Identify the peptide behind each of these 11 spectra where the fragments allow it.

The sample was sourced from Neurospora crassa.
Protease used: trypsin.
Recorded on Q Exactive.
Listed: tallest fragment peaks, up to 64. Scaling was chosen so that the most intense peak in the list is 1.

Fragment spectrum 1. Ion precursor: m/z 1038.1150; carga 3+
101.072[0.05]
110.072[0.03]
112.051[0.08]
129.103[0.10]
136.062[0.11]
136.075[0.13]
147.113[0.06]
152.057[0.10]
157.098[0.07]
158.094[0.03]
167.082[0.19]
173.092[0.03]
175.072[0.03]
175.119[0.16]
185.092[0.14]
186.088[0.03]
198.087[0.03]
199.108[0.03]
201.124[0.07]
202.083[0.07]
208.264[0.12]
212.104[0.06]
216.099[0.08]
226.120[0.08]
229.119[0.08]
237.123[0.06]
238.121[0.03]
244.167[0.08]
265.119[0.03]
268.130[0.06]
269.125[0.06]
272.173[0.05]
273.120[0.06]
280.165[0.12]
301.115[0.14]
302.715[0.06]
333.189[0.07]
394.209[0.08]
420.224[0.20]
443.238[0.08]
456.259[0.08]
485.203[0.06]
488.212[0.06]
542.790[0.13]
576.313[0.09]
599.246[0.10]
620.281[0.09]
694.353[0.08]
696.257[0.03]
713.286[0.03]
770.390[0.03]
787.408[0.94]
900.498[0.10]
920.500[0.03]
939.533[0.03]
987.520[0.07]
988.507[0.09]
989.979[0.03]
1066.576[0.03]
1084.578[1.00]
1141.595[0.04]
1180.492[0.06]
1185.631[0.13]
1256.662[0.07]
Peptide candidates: {"SSGS[Phospho]PSNNQNSNGQSQSNATPSLPNGVSGTR as its M+1 isotope": 0.70, "SSGSPS[Phospho]NNQNSNGQSQSNATPSLPNGVSGTR as its M+1 isotope": 0.05}
Same sequence; the site is what is uncertain.
Observed mass: 3111.323 Da (M+1 peak)
Ion assignments under the best match: y1+ at 175.119 | y3+ at 333.189 | y4+ at 420.224 | y6+ at 576.313 | y8+ at 787.408 | y8++ at 394.209 | y9+ at 900.498 | y10+ at 987.520 | y11+ at 1084.578 | y11++ at 542.790 | y12+ at 1185.631 | y13+ at 1256.662 | b2+ at 175.072 | y1-NH3+ at 158.094 | y8-NH3+ at 770.390 | y11-H2O+ at 1066.576 | b4-H3PO4+ at 301.115 | b6-H3PO4+ at 485.203 | b7-H3PO4+ at 599.246 | b8-H3PO4+ at 713.286 | GV-CO internal at 129.103 | GV internal at 157.098 | PS-H2O internal at 167.082 | AT internal at 173.092 | PS internal at 185.092 | GQ internal at 186.088 | QS-H2O internal at 198.087 | TP internal at 199.108 | SL internal at 201.124 | SN internal at 202.083 | PN internal at 212.104 | QS internal at 216.099 | PNG internal at 269.125 | GQS internal at 273.120 | imm(Q) at 101.072

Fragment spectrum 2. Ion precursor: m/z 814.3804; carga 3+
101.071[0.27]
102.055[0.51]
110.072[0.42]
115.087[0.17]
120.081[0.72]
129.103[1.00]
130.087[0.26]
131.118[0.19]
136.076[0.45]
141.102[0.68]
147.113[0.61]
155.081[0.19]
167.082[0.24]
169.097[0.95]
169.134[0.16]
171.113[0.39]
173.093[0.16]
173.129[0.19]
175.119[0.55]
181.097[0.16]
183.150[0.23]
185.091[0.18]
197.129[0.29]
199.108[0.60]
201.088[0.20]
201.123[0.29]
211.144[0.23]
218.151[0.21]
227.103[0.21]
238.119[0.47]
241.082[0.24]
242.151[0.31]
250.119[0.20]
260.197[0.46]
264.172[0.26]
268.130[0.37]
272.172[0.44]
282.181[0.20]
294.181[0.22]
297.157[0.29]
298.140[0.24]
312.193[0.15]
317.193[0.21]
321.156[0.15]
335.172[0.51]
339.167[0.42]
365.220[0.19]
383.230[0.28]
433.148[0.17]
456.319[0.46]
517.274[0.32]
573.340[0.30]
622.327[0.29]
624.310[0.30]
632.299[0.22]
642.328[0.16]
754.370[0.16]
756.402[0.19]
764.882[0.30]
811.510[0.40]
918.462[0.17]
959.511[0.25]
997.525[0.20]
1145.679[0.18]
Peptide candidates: {"TPSAPAPAQHNELS[Phospho]PSATVEDLK as its M+1 isotope": 0.20, "TPS[Phospho]APAPAQHNELSPSATVEDLK as its M+1 isotope": 0.20, "T[Phospho]PSAPAPAQHNELSPSATVEDLK as its M+1 isotope": 0.10, "TPS[Phospho]APAPAQHN[Deamidated]ELSPSATVEDLK": 0.05}
Observed mass: 2440.119 Da (M+1 peak)
Ion assignments under the best match: y1+ at 147.113 | y2+ at 260.197 | y9+ at 959.511 | b2+ at 199.108 | y1-H2O+ at 129.103 | y1-NH3+ at 130.087 | b2-H2O+ at 181.097 | b3-H2O+ at 268.130 | b4-H2O+ at 339.167 | a2+ at 171.113 | PAQ internal at 297.157 | imm(Q) at 101.071 | imm(E) at 102.055 | imm(H) at 110.072

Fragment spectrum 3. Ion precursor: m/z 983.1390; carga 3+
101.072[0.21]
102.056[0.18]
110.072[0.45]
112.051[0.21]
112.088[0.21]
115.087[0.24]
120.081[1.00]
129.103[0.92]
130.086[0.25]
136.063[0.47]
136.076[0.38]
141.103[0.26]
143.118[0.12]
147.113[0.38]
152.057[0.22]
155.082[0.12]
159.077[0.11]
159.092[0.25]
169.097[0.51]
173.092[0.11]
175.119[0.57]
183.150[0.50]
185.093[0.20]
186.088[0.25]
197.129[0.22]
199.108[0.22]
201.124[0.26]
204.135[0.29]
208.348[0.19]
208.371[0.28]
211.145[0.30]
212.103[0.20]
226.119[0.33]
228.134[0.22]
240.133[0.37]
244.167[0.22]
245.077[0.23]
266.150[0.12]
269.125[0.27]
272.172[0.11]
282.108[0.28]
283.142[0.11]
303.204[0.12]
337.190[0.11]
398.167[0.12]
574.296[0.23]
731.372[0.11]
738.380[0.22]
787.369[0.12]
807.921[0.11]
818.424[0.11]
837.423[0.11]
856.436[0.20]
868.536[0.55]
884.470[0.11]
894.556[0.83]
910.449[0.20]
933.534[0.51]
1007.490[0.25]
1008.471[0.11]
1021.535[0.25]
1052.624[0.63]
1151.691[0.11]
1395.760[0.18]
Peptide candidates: {"ANT[Phospho]IRDWATGDGNVDEVGTPQRPIVGK as its M+1 isotope": 0.85}
Formula: C122H197N38O45P
Theoretical neutral mass: 2945.4033 Da
From protein: Kelch domain-containing protein (NCU10360, A7UWF1)
Observed mass: 2946.395 Da (M+1 peak)
Ion assignments: y1+ at 147.113 | y2+ at 204.135 | y3+ at 303.204 | y8+ at 894.556 | y10+ at 1052.624 | y11+ at 1151.691 | y13+ at 1395.760 | b2+ at 186.088 | y1-H2O+ at 129.103 | y1-NH3+ at 130.086 | b3-H3PO4+ at 269.125 | b8-H3PO4+ at 910.449 | imm(Q) at 101.072 | imm(E) at 102.056 | imm(R-NH3) at 112.088 | imm(W) at 159.092

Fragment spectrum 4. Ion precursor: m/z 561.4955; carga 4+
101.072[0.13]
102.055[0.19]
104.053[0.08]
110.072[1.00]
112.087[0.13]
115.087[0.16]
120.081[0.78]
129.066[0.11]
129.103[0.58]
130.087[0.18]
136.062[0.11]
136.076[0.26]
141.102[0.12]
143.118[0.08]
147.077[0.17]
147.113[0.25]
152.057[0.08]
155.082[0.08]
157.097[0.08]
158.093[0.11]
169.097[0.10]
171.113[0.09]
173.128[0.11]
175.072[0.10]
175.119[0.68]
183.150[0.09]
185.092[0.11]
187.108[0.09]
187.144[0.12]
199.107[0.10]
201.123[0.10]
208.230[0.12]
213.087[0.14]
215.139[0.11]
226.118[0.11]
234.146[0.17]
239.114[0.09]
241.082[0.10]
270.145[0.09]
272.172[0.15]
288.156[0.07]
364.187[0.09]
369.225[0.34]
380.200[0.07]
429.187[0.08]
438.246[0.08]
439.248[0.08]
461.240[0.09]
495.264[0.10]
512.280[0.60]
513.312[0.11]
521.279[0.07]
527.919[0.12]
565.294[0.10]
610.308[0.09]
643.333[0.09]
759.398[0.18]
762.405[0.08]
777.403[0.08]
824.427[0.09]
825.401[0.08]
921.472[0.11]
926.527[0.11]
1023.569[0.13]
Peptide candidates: {"SSITGYGREDMSTPSHS[Phospho]PPR as its M+1 isotope": 0.80, "SSITGYGREDMSTPS[Phospho]HSPPR as its M+1 isotope": 0.10}
Same sequence; the site is what is uncertain.
From protein: M protein, serotype 2.1 (NCU08962, Q7S7F2)
Observed mass: 2241.953 Da (M+1 peak)
Ion assignments under the best match: y1+ at 175.119 | y2+ at 272.172 | y3+ at 369.225 | y7++ at 429.187 | b2+ at 175.072 | b3+ at 288.156 | y1-NH3+ at 158.093 | y4-H3PO4+ at 438.246 | y7-H3PO4+ at 759.398 | y7-H3PO4++ at 380.200 | b3-H2O+ at 270.145 | a2+ at 147.077 | imm(E) at 102.055 | imm(M) at 104.053 | imm(H) at 110.072 | imm(R-NH3) at 112.087 | imm(Y) at 136.076

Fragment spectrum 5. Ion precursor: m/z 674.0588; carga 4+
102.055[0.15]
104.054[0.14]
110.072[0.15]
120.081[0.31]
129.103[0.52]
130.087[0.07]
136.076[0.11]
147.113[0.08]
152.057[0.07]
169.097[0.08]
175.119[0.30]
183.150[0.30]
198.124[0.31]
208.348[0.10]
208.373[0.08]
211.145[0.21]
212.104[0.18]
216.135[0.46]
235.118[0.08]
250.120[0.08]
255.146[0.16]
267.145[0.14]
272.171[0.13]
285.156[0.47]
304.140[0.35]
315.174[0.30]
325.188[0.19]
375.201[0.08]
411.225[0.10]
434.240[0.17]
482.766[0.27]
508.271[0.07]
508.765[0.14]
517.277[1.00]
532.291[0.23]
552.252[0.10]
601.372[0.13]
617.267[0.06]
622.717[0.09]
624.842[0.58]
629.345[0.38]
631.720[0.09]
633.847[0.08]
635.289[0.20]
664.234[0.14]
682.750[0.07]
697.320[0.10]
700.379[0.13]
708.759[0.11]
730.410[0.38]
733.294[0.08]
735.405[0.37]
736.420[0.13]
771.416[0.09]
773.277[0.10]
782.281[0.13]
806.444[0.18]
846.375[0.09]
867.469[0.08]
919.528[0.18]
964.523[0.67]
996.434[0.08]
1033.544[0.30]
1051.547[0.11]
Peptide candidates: {"EREHT[Phospho]PDDSDTAEPLIAPNIYTK as its M+1 isotope": 0.80, "EREHTPDDS[Phospho]DTAEPLIAPNIYTK as its M+1 isotope": 0.10}
Same sequence; the site is what is uncertain.
From protein: E3 ubiquitin-protein ligase (ubr1, Q7SGT6)
Observed mass: 2692.206 Da (M+1 peak)
Ion assignments under the best match: y1+ at 147.113 | y3+ at 411.225 | y6+ at 735.405 | y7+ at 806.444 | y8+ at 919.528 | b4+ at 552.252 | b10++ at 631.720 | b13++ at 782.281 | y1-H2O+ at 129.103 | y1-NH3+ at 130.087 | b5-H3PO4+ at 635.289 | b10-H2O++ at 622.717 | b12-H2O++ at 708.759 | b13-H3PO4++ at 733.294 | b13-H2O++ at 773.277 | a1+ at 102.055 | imm(H) at 110.072 | imm(Y) at 136.076

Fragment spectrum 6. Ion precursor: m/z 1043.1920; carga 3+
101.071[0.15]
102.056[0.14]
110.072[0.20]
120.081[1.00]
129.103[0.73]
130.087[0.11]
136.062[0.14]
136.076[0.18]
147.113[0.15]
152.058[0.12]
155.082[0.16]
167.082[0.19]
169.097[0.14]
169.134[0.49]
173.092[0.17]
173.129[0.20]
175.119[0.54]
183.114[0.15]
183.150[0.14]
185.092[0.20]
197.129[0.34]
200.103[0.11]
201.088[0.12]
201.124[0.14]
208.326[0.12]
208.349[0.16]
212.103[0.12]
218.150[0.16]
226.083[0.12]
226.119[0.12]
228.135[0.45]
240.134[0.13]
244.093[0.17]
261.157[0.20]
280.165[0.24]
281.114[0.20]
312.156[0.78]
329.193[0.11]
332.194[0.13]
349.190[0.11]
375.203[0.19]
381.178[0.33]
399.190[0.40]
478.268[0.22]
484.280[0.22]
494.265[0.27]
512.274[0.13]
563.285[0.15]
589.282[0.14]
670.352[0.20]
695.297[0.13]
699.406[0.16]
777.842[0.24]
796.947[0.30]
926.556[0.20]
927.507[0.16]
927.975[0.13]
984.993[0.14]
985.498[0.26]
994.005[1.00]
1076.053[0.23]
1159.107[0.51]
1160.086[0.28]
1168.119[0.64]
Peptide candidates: {"SIPVDSLPS[Phospho]PSLANSSPVEQDARPSVQLR as its M+1 isotope": 0.50, "SIPVDS[Phospho]LPSPSLANSSPVEQDARPSVQLR as its M+1 isotope": 0.15, "SIPVDSLPSPSLANSS[Phospho]PVEQDARPSVQLR as its M+1 isotope": 0.15}
Same sequence; the site is what is uncertain.
Observed mass: 3126.554 Da (M+1 peak)
Ion assignments under the best match: y1+ at 175.119 | y6+ at 699.406 | y8+ at 926.556 | y20++ at 1076.053 | b2+ at 201.124 | b5+ at 512.274 | y22-H3PO4++ at 1159.107 | b2-H2O+ at 183.114 | b3-H2O+ at 280.165 | b5-H2O+ at 494.265 | a2+ at 173.129 | a5+ at 484.280 | imm(Q) at 101.071 | imm(E) at 102.056

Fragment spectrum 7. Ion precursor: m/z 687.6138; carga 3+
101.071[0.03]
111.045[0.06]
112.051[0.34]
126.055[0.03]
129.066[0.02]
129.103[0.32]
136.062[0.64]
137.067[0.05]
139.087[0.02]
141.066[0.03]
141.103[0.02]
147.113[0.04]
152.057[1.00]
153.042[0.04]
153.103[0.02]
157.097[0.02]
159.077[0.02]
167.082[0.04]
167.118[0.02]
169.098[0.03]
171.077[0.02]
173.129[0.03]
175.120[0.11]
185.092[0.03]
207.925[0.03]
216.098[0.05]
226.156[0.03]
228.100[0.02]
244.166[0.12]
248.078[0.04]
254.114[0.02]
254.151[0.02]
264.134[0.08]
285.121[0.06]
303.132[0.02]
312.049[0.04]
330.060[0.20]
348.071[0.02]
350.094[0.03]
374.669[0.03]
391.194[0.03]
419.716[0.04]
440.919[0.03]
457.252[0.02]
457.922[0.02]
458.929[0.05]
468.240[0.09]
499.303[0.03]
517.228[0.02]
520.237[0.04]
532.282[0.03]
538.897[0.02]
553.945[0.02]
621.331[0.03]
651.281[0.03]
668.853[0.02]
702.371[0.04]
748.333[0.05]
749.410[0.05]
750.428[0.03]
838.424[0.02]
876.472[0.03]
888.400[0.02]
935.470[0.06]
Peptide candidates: {"LGTASSQQEGDGT[Phospho]PMETDR as its M+1 isotope": 0.80}
Observed mass: 2059.820 Da (M+1 peak)
Ion assignments: y1+ at 175.120 | y3+ at 391.194 | y4+ at 520.237 | y5+ at 651.281 | y6+ at 748.333 | y6++ at 374.669 | y8-H3PO4+ at 888.400 | b2-H2O+ at 153.103 | b3-H2O+ at 254.151 | a3+ at 244.166 | imm(Q) at 101.071

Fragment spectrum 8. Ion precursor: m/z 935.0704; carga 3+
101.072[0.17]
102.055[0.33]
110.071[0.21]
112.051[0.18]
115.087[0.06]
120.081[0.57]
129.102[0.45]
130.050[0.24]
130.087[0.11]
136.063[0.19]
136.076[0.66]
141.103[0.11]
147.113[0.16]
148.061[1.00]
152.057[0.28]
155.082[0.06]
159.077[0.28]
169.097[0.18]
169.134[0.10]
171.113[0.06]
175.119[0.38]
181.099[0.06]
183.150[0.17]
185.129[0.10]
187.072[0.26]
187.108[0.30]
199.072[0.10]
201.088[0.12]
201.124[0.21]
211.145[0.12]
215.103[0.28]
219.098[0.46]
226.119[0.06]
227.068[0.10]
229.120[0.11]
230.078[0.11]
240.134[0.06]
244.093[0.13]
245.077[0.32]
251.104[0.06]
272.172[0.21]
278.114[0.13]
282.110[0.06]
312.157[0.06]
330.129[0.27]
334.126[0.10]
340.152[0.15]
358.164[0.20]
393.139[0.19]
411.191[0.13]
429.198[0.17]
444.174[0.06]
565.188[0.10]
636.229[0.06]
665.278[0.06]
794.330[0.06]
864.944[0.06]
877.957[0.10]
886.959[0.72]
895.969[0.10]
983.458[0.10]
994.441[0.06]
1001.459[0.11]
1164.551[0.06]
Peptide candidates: {"EDLASLEKDYEEVAGDYNDVDVDAE": 0.90}
Formula: C118H175N27O52
Theoretical neutral mass: 2802.1879 Da
From protein: Tubulin alpha-A chain (tba-1, P38668)
Observed mass: 2802.189 Da
Termini: one end was not made by the enzyme
Ion assignments: y1+ at 148.061 | y2+ at 219.098 | y3+ at 334.126 | b2+ at 245.077 | b3+ at 358.164 | b4+ at 429.198 | b10+ at 1164.551 | y1-H2O+ at 130.050 | y2-H2O+ at 201.088 | b2-H2O+ at 227.068 | b3-H2O+ at 340.152 | b4-H2O+ at 411.191 | b9-H2O+ at 983.458 | a1+ at 102.055 | AGD internal at 244.093 | DVD internal at 330.129 | DYN internal at 393.139 | NDVD internal at 444.174 | imm(Y) at 136.076

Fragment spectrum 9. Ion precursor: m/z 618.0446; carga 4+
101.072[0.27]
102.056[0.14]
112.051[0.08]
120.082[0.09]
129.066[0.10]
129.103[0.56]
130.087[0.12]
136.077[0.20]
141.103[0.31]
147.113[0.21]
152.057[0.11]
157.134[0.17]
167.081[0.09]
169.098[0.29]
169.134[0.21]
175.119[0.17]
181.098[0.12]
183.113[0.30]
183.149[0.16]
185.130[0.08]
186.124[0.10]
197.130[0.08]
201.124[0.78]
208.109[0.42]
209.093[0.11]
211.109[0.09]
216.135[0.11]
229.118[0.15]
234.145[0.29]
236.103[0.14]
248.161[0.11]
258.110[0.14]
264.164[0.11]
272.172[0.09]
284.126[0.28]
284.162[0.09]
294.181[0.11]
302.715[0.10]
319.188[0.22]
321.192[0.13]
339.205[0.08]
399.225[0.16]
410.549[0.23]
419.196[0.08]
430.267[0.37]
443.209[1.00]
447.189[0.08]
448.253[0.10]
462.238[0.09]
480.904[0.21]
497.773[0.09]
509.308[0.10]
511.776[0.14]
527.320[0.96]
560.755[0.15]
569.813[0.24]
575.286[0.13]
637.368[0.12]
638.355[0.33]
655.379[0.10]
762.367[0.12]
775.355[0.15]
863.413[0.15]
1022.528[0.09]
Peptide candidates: {"EVPADYKPPTAVS[Phospho]S[Phospho]PIQPPVSK as its M+2 isotope": 0.45, "EVPADYKPPT[Phospho]AVSS[Phospho]PIQPPVSK as its M+2 isotope": 0.15, "EVPADYKPPT[Phospho]AVS[Phospho]SPIQPPVSK as its M+2 isotope": 0.10, "EVPADY[Phospho]KPPTAVSS[Phospho]PIQPPVSK as its M+2 isotope": 0.10}
Same sequence; the site is what is uncertain.
Observed mass: 2468.149 Da (M+2 peak)
Ion assignments under the best match: y1+ at 147.113 | y2+ at 234.145 | y4+ at 430.267 | y5+ at 527.320 | y5++ at 264.164 | y6+ at 655.379 | b2+ at 229.118 | y1-H2O+ at 129.103 | y1-NH3+ at 130.087 | y2-H2O+ at 216.135 | y5-H2O+ at 509.308 | y6-H2O+ at 637.368 | y6-NH3+ at 638.355 | y6-H2O++ at 319.188 | y14-H2O++ at 775.355 | b2-H2O+ at 211.109 | a1+ at 102.056 | a2+ at 201.124 | PAD internal at 284.126 | PVS internal at 284.162 | PPV internal at 294.181 | PIQ internal at 339.205 | PADY internal at 447.189 | PADYK internal at 575.286 | imm(Q) at 101.072 | imm(Y) at 136.077

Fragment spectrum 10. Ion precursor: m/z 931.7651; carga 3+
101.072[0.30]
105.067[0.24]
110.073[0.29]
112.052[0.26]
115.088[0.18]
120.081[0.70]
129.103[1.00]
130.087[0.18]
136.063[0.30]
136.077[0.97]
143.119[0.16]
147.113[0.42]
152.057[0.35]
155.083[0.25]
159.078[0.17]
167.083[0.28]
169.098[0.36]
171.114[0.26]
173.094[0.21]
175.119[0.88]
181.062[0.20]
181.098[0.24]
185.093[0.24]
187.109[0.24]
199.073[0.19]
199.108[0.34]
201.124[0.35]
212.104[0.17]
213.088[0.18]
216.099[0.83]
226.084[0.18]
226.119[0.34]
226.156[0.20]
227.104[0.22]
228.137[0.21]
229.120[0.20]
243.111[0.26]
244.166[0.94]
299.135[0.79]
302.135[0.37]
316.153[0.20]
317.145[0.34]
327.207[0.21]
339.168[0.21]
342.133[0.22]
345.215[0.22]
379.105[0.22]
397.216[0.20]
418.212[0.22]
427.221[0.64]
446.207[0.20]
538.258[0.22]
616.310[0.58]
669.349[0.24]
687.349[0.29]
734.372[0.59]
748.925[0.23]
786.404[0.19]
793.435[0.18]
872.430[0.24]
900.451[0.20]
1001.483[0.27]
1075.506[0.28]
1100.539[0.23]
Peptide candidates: {"SQTFPTLDLEYLNQQES[Phospho]GDSLTPK as its M+2 isotope": 0.70, "SQTFPTLDLEYLNQQESGDS[Phospho]LTPK as its M+2 isotope": 0.15}
Same sequence; the site is what is uncertain.
From protein: HTH CENPB-type domain-containing protein (NCU00392, Q7RYR8)
Observed mass: 2792.273 Da (M+2 peak)
Ion assignments under the best match: y1+ at 147.113 | y2+ at 244.166 | y3+ at 345.215 | b2+ at 216.099 | b3+ at 317.145 | y1-H2O+ at 129.103 | y1-NH3+ at 130.087 | y2-H2O+ at 226.156 | y3-H2O+ at 327.207 | y8-H3PO4+ at 786.404 | b2-NH3+ at 199.073 | b3-H2O+ at 299.135 | b4-H2O+ at 446.207 | b8-H2O+ at 872.430 | DSL internal at 316.153 | PTLD internal at 427.221 | PTLDLE internal at 669.349 | imm(Q) at 101.072 | imm(F) at 120.081 | imm(Y) at 136.077

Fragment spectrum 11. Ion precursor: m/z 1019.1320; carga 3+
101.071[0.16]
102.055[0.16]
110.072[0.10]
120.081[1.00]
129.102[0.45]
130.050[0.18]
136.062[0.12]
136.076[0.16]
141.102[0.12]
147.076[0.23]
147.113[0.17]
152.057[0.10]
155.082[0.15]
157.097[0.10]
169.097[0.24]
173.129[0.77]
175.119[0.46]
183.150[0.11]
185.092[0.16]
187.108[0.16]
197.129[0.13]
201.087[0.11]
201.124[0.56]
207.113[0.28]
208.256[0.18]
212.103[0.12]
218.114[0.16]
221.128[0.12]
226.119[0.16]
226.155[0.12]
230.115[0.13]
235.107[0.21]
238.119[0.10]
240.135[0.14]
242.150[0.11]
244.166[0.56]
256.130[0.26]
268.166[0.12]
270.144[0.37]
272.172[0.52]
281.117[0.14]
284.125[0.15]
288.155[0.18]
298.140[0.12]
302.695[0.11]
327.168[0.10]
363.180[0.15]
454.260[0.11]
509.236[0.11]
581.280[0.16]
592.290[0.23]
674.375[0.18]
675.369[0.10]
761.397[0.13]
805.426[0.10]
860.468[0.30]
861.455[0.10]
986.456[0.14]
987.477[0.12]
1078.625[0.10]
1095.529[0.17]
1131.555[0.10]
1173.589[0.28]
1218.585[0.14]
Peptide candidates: {"SLSFSSSASEYSDRPVT[Phospho]PTDVSPAPSFR as its M+1 isotope": 0.75, "SLSFSSSASEYS[Phospho]DRPVTPTDVSPAPSFR as its M+1 isotope": 0.10}
Same sequence; the site is what is uncertain.
From protein: Uncharacterized protein (NCU01136, Q1K762)
Observed mass: 3054.374 Da (M+1 peak)
Ion assignments under the best match: y1+ at 175.119 | y6+ at 674.375 | y7+ at 761.397 | y8+ at 860.468 | y11+ at 1173.589 | b2+ at 201.124 | b3+ at 288.155 | y18-H3PO4++ at 987.477 | y20-H3PO4++ at 1095.529 | b3-H2O+ at 270.144 | a2+ at 173.129 | SPA-H2O internal at 238.119 | SPA internal at 256.130 | imm(E) at 102.055 | imm(F) at 120.081 | imm(Y) at 136.076